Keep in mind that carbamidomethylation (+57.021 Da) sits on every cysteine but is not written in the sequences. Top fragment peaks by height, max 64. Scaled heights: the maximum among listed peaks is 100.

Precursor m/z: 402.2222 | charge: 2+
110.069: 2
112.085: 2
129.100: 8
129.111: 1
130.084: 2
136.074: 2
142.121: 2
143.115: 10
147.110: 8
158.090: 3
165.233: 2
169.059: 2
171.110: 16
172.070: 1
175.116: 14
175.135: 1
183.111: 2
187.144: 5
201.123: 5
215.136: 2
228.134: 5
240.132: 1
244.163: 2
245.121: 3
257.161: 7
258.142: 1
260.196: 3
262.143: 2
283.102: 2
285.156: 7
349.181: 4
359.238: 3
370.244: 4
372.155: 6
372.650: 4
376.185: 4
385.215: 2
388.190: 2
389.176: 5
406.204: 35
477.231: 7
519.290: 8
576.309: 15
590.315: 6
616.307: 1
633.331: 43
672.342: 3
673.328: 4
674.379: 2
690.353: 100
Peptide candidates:
1. LGGGLGSSR, probability 0.99
Precursor mass error: +0.2 ppm
Bond coverage: 7 of 8
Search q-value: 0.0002
Labelled peaks:
* 175.116 = y1
* 349.181 = y3
* 406.204 = y4
* 519.290 = y5
* 576.309 = y6
* 633.331 = y7
* 690.353 = y8
* 171.110 = b2
* 228.134 = b3
* 285.156 = b4
* 158.090 = y1-NH3
* 245.121 = y2-NH3
* 388.190 = y4-H2O
* 389.176 = y4-NH3
* 616.307 = y7-NH3
* 672.342 = y8-H2O
* 673.328 = y8-NH3
* 143.115 = a2
* 257.161 = a4
* 172.070 = internal GGG
* 112.085 = Imm-R-NH3

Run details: Protease used: trypsin. MS instrument: Q Exactive.